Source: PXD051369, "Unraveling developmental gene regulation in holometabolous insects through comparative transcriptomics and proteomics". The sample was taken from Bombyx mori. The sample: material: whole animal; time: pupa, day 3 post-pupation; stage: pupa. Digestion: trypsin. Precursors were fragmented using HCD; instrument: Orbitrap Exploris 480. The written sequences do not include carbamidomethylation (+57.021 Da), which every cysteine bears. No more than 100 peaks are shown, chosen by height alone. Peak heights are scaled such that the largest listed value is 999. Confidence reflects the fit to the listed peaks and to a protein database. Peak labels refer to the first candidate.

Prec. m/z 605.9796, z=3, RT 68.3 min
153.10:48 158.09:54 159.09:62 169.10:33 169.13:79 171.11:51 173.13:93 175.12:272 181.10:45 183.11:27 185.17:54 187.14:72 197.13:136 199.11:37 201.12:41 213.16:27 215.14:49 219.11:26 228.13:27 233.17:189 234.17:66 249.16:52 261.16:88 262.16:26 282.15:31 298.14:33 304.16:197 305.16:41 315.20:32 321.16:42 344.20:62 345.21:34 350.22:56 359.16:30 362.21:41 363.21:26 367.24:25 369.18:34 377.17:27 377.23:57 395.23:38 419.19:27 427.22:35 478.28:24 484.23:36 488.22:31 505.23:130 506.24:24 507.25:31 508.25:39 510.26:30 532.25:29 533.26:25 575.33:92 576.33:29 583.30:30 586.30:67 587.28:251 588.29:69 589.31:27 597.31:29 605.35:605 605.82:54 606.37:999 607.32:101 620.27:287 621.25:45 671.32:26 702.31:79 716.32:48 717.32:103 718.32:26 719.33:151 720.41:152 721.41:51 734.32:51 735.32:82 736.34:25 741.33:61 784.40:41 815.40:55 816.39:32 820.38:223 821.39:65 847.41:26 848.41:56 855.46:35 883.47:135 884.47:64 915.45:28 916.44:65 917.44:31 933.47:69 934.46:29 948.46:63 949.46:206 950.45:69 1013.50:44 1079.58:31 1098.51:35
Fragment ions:
  175.12 y1 +R
  377.17 y3 +SD
  505.23 y4 +Q
  620.27 y5 +D
  719.33 y6 +V
  820.38 y7 +T
  933.47 y8 +L
  213.16 b2 +VL
  350.22 b3 +H
  478.28 b4 +Q
  304.16 b5++ +E
  720.41 b6 +L
  883.47 b7 +Y
  158.09 y1-NH3
  488.22 y4-NH3
  702.31 y6-NH3
  915.45 y8-H2O
  916.44 y8-NH3
  589.31 b5-H2O
  1079.58 b9-H2O
  185.17 a2
  508.25 LHQE internal
  506.24 y4 M+1
  821.39 y7 M+1
  884.47 b7 M+1
  917.44 y8-NH3 M+1
Rank 1: VLHQELYLTVDQSDR
P(correct): 99%
Other contenders: none close
Modifications: none | Calculated monoisotopic mass: 1814.9163 Da | Share of listed intensity explained: 30% | Bonds covered: 12 of 14 | Precursor neutral mass: 1814.917 Da | Order not fixed by the main ion series: V1-L2, S13-D14